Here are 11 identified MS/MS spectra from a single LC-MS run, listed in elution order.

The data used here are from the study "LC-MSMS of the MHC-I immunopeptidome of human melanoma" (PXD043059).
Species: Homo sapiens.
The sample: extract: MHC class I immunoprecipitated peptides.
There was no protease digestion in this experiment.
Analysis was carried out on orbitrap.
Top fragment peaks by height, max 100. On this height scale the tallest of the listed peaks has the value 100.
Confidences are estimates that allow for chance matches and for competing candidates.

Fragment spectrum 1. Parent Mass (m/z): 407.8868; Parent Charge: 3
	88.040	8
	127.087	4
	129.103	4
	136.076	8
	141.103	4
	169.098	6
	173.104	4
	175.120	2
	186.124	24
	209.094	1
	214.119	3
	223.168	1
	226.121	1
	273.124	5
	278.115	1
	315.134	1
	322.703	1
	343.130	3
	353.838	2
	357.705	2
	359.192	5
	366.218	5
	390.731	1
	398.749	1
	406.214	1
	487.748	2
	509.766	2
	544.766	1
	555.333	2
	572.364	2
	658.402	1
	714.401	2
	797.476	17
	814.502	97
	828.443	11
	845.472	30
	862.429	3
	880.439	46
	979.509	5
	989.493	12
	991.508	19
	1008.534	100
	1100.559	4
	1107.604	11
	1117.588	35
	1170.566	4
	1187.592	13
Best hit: NVYNSGQRRK
Confidence: 0.99
Modified residues: none | Molecular formula: C50H84N20O16 | Calculated mass: 1220.6374 Da | Precursor mass error: +0.9 ppm | Taxon: Homo sapiens
Ions assigned: y5++ at 322.703, y6++ at 366.218, y7 at 845.472, y8 at 1008.534, y9 at 1107.604, b2 at 214.119, y1-H2O at 129.103, y6-NH3 at 714.401, y6-NH3++ at 357.705, y7-NH3 at 828.443, y8-NH3 at 991.508, a2 at 186.124, internal YN at 278.115, imm Y at 136.076

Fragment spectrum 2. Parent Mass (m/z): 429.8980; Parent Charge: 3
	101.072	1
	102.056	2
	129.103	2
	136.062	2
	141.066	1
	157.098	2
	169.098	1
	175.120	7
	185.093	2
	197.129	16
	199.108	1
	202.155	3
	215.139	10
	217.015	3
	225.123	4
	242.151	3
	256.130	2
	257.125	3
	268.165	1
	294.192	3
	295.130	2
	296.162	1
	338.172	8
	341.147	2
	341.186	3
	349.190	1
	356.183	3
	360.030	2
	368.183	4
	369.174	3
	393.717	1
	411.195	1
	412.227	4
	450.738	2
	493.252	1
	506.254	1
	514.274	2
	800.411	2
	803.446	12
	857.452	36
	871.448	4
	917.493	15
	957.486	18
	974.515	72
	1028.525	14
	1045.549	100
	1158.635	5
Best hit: ELAGNSEQRKR
Confidence: 0.99
Modified residues: none | Molecular formula: C51H90N20O19 | Calculated mass: 1286.6691 Da | Precursor mass error: +2.4 ppm | Taxon: Homo sapiens
Ions assigned: y1 at 175.120, y4++ at 294.192, y6 at 803.446, y7 at 917.493, y8 at 974.515, y9 at 1045.549, y9+++ at 349.190, y10 at 1158.635, y6-NH3++ at 393.717, y7-NH3++ at 450.738, y8-NH3 at 957.486, y9-NH3 at 1028.525, y9-H2O++ at 514.274, b2-H2O at 225.123, b3-H2O at 296.162, a1 at 102.056, a2 at 215.139, internal LAG at 242.151, imm Q at 101.072

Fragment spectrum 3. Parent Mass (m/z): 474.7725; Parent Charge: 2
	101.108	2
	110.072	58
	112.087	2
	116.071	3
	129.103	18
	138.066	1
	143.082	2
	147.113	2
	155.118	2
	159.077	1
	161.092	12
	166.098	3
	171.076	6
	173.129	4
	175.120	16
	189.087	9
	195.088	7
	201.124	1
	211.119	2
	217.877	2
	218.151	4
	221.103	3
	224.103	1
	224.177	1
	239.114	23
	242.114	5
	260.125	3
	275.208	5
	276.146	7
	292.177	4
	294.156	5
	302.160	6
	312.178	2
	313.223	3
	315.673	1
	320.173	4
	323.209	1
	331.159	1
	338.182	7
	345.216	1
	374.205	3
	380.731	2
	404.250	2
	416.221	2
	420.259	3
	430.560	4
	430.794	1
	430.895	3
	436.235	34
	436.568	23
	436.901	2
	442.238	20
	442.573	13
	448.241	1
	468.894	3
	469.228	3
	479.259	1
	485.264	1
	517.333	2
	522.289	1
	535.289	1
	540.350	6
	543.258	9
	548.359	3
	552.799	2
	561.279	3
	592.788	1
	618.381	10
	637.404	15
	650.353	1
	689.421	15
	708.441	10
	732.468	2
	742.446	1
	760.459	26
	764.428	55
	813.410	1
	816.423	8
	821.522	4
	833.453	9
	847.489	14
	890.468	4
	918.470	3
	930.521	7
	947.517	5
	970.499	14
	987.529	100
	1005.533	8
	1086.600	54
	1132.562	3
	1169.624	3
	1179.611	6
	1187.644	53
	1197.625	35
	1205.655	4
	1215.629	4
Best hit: TSAATIEKK
Confidence: 0.90
Modified residues: none | Molecular formula: C40H73N11O15 | Calculated mass: 947.5288 Da | Precursor mass error: +1.8 ppm | Taxon: Homo sapiens
Ions assigned: y1 at 147.113, y2 at 275.208, y3 at 404.250, y4 at 517.333, y5 at 618.381, y6 at 689.421, y6++ at 345.216, y7 at 760.459, y7++ at 380.731, y8 at 847.489, b2 at 189.087, b3 at 260.125, b4 at 331.159, y1-H2O at 129.103, y7-H2O at 742.446, b2-H2O at 171.076, b3-H2O at 242.114, a2 at 161.092, imm K at 101.108
Another precursor seems to contribute: KLAPPPKKA (2+), giving y2 at 218.151, b3 at 313.223, y5 at 540.350, y6 at 637.404, y7 at 708.441, y8 at 821.522

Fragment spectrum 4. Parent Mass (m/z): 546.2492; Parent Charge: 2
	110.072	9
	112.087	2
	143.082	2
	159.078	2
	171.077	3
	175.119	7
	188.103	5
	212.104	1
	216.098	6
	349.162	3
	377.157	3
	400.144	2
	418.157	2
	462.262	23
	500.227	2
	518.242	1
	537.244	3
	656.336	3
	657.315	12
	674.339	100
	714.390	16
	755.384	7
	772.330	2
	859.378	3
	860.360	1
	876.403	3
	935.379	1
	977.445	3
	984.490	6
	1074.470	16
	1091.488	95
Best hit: NTSDPDMRR
Confidence: 0.99
Modified residues: none | Molecular formula: C41H70N16O17S | Calculated mass: 1090.4826 Da | Precursor mass error: +1.2 ppm | Taxon: Homo sapiens
Ions assigned: y1 at 175.119, y3 at 462.262, y5 at 674.339, y7 at 876.403, y8 at 977.445, b2 at 216.098, b4 at 418.157, y5-H2O at 656.336, y5-NH3 at 657.315, y7-NH3 at 859.378, b4-H2O at 400.144, a2 at 188.103, precursor-H2O++ at 537.244, precursor at 1091.488, internal PDMR at 500.227, imm R-NH3 at 112.087

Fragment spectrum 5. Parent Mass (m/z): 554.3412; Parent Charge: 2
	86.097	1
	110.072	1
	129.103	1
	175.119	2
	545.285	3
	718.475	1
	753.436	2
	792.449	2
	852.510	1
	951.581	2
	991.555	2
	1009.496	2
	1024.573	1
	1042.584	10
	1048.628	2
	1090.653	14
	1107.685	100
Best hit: RVVHIIQSR
Confidence: 0.90
Modified residues: none | Molecular formula: C48H86N18O12 | Calculated mass: 1106.6673 Da | Precursor mass error: +0.5 ppm
Ions assigned: y1 at 175.119, y6 at 753.436, y7 at 852.510, y8 at 951.581, b6 at 718.475, precursor at 1107.685, imm L/I at 86.097, imm H at 110.072

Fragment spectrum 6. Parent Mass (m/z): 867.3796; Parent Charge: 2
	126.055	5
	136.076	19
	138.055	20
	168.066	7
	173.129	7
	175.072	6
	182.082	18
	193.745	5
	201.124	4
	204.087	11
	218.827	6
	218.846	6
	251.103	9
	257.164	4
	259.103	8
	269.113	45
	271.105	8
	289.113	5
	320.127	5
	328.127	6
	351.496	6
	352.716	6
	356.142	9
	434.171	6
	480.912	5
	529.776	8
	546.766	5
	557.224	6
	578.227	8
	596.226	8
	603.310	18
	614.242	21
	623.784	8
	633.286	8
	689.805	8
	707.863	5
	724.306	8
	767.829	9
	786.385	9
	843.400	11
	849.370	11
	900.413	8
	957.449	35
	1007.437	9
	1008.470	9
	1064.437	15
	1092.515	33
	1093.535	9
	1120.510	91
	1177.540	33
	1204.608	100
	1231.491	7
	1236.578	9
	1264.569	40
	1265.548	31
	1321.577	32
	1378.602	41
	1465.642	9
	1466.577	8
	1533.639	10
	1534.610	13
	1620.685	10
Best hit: ISGGGSRGGGGGGYGSGGSSY
Confidence: 0.99
Modified residues: none | Molecular formula: C69H104N24O29 | Calculated mass: 1732.7401 Da | Precursor mass error: +2.6 ppm | Taxon: Homo sapiens
Ions assigned: y1 at 182.082, y2 at 269.113, y3 at 356.142, y6 at 557.224, y7 at 614.242, y19 at 1533.639, y20 at 1620.685, b2 at 201.124, b10 at 786.385, b11 at 843.400, b12 at 900.413, b13 at 957.449, b14 at 1120.510, b15 at 1177.540, b16 at 1264.569, b17 at 1321.577, b18 at 1378.602, b18++ at 689.805, b19 at 1465.642, y2-H2O at 251.103, y7-H2O at 596.226, b16-H2O++ at 623.784, b19-H2O++ at 724.306, b20-H2O++ at 767.829, a2 at 173.129, a14 at 1092.515, a16 at 1236.578, internal SS at 175.072, internal SGGG at 259.103, internal SGGS at 289.113, imm Y at 136.076

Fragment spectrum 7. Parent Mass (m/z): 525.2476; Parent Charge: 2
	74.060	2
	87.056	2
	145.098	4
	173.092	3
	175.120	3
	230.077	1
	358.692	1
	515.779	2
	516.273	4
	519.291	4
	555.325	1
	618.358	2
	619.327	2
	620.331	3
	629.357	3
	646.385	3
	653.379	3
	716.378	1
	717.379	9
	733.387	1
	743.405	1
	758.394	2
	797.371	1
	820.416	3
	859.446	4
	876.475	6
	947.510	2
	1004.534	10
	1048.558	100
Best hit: DNSDVSSIGR
Confidence: 0.90
Modified residues: none | Molecular formula: C40H68N14O19 | Calculated mass: 1048.4785 Da | Precursor mass error: +2.0 ppm | Taxon: Homo sapiens
Ions assigned: y1 at 175.120, y5 at 519.291, y6 at 618.358, y7 at 733.387, y8 at 820.416, b2 at 230.077, imm N at 87.056

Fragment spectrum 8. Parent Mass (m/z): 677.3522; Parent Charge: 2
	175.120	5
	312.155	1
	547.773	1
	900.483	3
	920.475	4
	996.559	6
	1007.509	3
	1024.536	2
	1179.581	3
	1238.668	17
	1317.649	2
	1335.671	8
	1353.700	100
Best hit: DTISPYSRMKR
Confidence: 0.90
Modified residues: none | Molecular formula: C57H96N18O18S | Calculated mass: 1352.6871 Da | Precursor mass error: +2.1 ppm | Taxon: Homo sapiens
Ions assigned: y1 at 175.120, y8 at 1024.536, y10 at 1238.668, b10 at 1179.581, y7-NH3 at 920.475, y8-NH3 at 1007.509, b3-H2O at 312.155, precursor at 1353.700

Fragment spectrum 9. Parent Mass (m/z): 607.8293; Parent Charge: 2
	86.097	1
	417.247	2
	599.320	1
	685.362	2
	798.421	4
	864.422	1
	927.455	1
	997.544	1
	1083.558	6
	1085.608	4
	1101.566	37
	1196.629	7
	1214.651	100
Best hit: EAAQLREERL
Confidence: 0.90
Modified residues: none | Molecular formula: C50H87N17O18 | Calculated mass: 1213.6415 Da | Precursor mass error: +2.1 ppm | Taxon: Homo sapiens
Ions assigned: y3 at 417.247, y9 at 1085.608, b8 at 927.455, b9 at 1083.558, y5-NH3 at 685.362, y8-NH3 at 997.544, precursor-NH3++ at 599.320, precursor at 1214.651, imm L/I at 86.097

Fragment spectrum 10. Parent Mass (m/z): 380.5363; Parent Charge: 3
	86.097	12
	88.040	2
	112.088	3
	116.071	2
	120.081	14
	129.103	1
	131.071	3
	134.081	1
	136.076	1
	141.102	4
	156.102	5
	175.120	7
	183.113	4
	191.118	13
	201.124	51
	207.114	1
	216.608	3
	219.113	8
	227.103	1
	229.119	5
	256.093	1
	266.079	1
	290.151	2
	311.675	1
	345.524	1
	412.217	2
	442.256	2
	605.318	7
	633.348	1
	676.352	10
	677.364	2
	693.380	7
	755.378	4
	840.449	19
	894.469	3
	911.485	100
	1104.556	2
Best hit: DIAFAYQRR
Confidence: 0.99
Modified residues: none | Molecular formula: C51H78N16O14 | Calculated mass: 1138.5883 Da | Precursor mass error: -1.1 ppm | Taxon: Homo sapiens
Ions assigned: y1 at 175.120, y4++ at 311.675, y5 at 693.380, y6 at 840.449, y7 at 911.485, b2 at 229.119, y3-NH3 at 442.256, y4-NH3 at 605.318, y5-NH3 at 676.352, y6-NH3++ at 412.217, a1 at 88.040, a2 at 201.124, internal AF-CO at 191.118, internal AF at 219.113, internal AFA at 290.151, imm L/I at 86.097, imm R-NH3 at 112.088, imm F at 120.081, imm Y at 136.076

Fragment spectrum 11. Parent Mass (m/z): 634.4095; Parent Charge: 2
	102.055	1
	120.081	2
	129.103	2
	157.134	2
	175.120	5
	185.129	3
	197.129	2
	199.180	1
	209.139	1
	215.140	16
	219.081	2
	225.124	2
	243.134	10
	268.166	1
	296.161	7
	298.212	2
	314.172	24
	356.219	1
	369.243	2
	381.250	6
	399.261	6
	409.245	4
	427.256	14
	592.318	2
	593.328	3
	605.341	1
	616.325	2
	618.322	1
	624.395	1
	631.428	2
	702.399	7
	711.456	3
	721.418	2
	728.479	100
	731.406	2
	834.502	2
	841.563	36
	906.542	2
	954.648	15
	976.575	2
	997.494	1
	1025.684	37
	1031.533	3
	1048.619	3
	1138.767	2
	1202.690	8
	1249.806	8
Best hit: EIAIIPSKKLR
Confidence: 0.99
Modified residues: none | Molecular formula: C58H106N16O15 | Calculated mass: 1266.8024 Da | Precursor mass error: +1.6 ppm | Taxon: Homo sapiens
Ions assigned: y1 at 175.120, y5 at 631.428, y6 at 728.479, y7 at 841.563, y8 at 954.648, y9 at 1025.684, y10 at 1138.767, b2 at 243.134, b3 at 314.172, b4 at 427.256, y6-NH3 at 711.456, b2-H2O at 225.124, b3-H2O at 296.161, b4-H2O at 409.245, b8-H2O at 834.502, a1 at 102.055, a2 at 215.140, a4 at 399.261, internal IA-CO at 157.134, internal IA at 185.129, internal IAI at 298.212